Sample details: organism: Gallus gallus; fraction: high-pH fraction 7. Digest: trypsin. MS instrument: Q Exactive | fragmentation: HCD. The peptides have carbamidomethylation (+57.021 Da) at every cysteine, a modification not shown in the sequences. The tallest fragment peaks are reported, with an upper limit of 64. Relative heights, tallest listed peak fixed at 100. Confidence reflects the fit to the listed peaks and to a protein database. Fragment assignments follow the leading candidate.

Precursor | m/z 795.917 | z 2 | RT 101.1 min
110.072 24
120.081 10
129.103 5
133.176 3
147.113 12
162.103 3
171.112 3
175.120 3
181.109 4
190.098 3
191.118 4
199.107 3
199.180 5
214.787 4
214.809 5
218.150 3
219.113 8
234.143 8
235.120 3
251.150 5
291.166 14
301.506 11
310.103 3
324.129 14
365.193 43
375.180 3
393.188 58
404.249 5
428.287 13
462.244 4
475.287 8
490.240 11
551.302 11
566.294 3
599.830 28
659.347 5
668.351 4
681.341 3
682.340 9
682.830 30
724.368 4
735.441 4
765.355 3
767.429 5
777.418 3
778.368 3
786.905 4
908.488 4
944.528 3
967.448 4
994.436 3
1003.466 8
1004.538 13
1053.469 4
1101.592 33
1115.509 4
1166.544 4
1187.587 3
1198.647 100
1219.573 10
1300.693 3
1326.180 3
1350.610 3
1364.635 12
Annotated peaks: 147.113 (y1+), 234.143 (y2+), 291.166 (y3+), 404.249 (y4+), 475.287 (y5+), 735.441 (y7+), 1004.538 (y10+), 1101.592 (y11+), 551.302 (y11++), 1198.647 (y12+), 599.830 (y12++), 668.351 (y13++), 393.188 (b4+), 490.240 (b5+), 1003.466 (b10+), 1187.587 (b12+), 129.103 (y1-H2O+), 659.347 (y13-H2O++), 375.180 (b4-H2O+), 365.193 (a4+), 462.244 (a5+), 786.905 (p-H2O++), 171.112 (LG internal), 235.120 (HP internal), 110.072 (imm H), 120.081 (imm F)
Leading candidate: PSAHPPPGDFIALGSK
Conf.: near certain
Matched intensity: 67% | Bond coverage: 11 of 15 | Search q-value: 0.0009 | Organism: Gallus gallus | Precursor neutral mass: 1589.819 Da | Stretches of unproven order: P1-A3, P7-D9